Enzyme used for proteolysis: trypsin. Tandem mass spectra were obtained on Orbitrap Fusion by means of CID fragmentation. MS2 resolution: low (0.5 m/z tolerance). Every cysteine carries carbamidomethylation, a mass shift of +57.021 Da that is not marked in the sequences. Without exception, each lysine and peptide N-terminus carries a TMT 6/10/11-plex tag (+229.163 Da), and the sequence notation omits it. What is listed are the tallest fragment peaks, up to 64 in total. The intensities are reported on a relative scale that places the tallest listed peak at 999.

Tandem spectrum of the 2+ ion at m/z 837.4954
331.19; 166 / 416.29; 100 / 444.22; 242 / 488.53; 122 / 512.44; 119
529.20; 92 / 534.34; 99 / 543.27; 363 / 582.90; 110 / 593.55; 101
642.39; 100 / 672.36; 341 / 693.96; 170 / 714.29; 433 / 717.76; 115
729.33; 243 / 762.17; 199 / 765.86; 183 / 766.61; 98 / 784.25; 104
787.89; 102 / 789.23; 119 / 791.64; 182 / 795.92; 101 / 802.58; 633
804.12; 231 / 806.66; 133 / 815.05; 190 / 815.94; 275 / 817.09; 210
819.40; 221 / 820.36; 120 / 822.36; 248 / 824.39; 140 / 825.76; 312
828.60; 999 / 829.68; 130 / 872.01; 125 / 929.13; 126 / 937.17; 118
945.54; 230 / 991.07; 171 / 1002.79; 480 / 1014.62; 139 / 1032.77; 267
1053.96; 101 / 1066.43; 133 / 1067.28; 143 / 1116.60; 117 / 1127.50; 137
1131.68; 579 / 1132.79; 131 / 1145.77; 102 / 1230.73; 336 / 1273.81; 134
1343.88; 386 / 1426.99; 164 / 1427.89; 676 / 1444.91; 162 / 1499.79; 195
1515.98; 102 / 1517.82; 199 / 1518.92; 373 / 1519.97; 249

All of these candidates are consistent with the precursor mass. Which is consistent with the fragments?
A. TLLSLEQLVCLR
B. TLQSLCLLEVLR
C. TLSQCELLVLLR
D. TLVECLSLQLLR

The answer is TLVECLSLQLLR, option D. b and y ion matches: 8 for A, 6 for B, 8 for C and 16 for D.

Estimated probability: 99%
Fragment assignments: 828.60 [p-H2O²⁺]; 1131.68 [y9]; 1002.79 [y8]; 1343.88 [y11]; 543.27 [b3]; 672.36 [b4]; 1230.73 [y10]; 1032.77 [b7]; 729.33 [y6]; 444.22 [b2]; 945.54 [b6]; 1499.79 [b11]; 331.19 [b1]; 1014.62 [b7-H2O]; 1127.50 [b8-H2O]; 1273.81 [b9]; 1132.79 [y9 isotope]; 1145.77 [b8]; 642.39 [y5]; 416.29 [a2]; 529.20 [y4]